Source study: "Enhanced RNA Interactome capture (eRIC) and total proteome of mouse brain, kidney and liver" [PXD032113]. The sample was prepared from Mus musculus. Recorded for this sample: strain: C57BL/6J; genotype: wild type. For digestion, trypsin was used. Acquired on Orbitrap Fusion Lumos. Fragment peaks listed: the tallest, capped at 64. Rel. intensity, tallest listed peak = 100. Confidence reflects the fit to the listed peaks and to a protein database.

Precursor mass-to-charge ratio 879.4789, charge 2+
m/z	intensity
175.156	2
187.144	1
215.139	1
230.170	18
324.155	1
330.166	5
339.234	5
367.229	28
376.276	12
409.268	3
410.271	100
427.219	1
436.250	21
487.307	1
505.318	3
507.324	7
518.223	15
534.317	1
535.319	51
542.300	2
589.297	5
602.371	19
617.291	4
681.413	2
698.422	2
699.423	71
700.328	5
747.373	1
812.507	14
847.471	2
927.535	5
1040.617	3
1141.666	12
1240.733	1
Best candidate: (+229.16)-HC(+47.98)VTLDLPPEK(+229.16) (90%)
PTMs: a TMT 6/10/11-plex tag on the N-terminus, trioxidation on C2 and a TMT 6/10/11-plex tag on K11
Formula: C71[13C]8H130N16[15N]2O24S
Theoretical neutral mass: 1756.9435 Da
Matched intensity: 54%
Taxon: Mus musculus
Order not fixed by the main ion series: none
Assignments:
- internal-TL-CO, 187.144
- internal-TL, 215.139
- cleaved tag, 230.170
- internal-PPE, 324.155
- internal-TLD, 330.166
- a1, 339.234
- b1, 367.229
- y1, 376.276
- y2-H2O, 487.307
- y2, 505.318
- b2, 518.223
- a3, 589.297
- y3, 602.371
- b3, 617.291
- y4-H2O, 681.413
- y4, 699.423
- b4-H2O, 700.328
- y5, 812.507
- y6, 927.535
- y7, 1040.617
- y8, 1141.666
- y9, 1240.733